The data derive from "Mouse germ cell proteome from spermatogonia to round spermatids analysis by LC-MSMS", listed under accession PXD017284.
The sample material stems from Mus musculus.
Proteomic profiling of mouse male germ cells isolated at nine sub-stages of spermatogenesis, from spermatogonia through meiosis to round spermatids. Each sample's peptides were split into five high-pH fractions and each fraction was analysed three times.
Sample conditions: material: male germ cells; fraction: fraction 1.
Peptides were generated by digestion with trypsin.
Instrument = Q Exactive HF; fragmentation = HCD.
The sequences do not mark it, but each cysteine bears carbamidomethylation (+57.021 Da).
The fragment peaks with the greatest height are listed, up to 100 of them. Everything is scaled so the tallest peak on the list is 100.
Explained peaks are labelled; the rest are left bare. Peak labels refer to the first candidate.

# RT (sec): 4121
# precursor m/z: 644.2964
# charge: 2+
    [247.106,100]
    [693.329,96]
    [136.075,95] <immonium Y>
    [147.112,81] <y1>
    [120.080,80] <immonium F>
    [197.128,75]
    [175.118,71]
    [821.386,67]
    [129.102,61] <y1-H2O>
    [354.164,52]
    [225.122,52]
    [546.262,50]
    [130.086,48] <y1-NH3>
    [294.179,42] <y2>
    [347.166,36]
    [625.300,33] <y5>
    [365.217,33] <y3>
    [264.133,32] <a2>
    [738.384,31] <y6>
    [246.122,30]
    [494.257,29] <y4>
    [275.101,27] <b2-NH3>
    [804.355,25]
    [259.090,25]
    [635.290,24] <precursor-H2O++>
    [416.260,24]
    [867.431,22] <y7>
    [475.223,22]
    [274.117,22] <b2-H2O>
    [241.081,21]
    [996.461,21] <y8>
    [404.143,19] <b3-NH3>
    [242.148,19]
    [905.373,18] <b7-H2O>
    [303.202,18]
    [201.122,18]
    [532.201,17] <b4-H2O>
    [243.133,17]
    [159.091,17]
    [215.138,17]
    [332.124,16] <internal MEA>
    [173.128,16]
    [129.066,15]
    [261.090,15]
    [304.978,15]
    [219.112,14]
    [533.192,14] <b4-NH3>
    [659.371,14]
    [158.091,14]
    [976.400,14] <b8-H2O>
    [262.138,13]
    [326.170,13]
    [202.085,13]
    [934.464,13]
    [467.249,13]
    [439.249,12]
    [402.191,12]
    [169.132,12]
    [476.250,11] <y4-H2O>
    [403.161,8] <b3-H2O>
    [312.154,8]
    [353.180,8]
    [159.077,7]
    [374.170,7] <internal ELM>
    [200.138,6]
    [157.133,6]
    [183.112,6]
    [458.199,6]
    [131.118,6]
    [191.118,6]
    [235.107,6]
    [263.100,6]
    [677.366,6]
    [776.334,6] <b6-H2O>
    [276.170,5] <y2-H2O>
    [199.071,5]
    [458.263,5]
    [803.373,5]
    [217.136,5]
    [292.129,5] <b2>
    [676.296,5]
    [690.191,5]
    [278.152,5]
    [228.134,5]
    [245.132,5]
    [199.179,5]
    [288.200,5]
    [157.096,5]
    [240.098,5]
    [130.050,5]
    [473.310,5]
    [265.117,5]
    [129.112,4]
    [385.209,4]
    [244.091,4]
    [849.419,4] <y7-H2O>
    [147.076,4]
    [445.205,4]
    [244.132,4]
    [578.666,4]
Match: QYEELMEAFK
Confidence in the match: very strong
PTMs: none | Formula: C58H86N12O19S | Precursor error: -5.5 ppm | Share of listed intensity explained: 40% | Cleavages seen: 8 of 9 | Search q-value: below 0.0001 | Source protein: Intraflagellar transport protein 81 homolog (Ift81, O35594) | Measured neutral mass: 1286.578 Da | Order taken from the database: Q1-Y2